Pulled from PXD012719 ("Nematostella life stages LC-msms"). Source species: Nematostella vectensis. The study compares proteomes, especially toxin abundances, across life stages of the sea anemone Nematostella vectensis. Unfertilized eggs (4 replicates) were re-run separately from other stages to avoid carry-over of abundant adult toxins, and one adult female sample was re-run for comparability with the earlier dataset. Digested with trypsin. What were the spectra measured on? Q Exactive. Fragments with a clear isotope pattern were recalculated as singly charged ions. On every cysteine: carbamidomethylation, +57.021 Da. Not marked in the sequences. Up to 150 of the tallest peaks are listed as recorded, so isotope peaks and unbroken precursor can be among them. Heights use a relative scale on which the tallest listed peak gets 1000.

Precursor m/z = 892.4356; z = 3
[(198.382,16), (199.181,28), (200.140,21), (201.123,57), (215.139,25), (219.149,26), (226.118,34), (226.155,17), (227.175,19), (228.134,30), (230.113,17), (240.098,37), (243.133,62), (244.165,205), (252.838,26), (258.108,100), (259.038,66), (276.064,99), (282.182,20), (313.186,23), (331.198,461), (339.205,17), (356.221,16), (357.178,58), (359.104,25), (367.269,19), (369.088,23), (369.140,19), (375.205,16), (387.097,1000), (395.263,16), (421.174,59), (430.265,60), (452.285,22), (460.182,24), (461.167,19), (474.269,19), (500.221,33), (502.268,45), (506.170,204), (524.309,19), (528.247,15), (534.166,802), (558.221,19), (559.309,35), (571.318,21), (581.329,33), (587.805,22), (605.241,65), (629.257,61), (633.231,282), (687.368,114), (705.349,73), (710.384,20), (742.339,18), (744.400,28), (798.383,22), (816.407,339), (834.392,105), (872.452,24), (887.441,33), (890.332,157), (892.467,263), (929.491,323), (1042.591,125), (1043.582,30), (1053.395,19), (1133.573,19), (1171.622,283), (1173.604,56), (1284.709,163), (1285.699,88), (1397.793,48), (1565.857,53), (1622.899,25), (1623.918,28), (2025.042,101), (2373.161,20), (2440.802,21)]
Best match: CDQ(-17.03)FVQEYGPALIEILEQEVSPK
Assignment confidence: 75%
Competing matches: another sequence or form [25%]
Precursor neutral mass: 2674.285 Da
Fragment annotation: 199.181 int(LI-CO) | 200.140 int(VQ-CO) | 215.139 int(IE-CO) | 226.118 int(GPA) | 226.155 y2-H2O | 227.175 int(LI) | 228.134 int(VQ) | 230.113 int(QE-CO) | 240.098 int(QE-H2O) | 243.133 int(IE) | 244.165 y2 | 258.108 int(QE) | 276.064 b2 | 282.182 int(PAL) | 313.186 y3-H2O | 331.198 y3 | 339.205 int(GPAL) | 357.178 int(VQE) | 359.104 a3 | 369.088 b3-H2O | 375.205 int(FVQ) | 387.097 b3 | 395.263 int(PALI) | 421.174 int(QEY) | 430.265 y4 | 506.170 a4 | 524.309 int(PALIE) | 534.166 b4 | 559.309 y5 | 605.241 a5 | 633.231 b5 | 687.368 y6 | 816.407 y7 | 890.332 b7 | 929.491 y8 | 1042.591 y9 | 1053.395 b8 | 1171.622 y10 | 1284.709 y11 | 1397.793 y12 | 1565.857 y14 | 1622.899 y15 | 2025.042 y18-H2O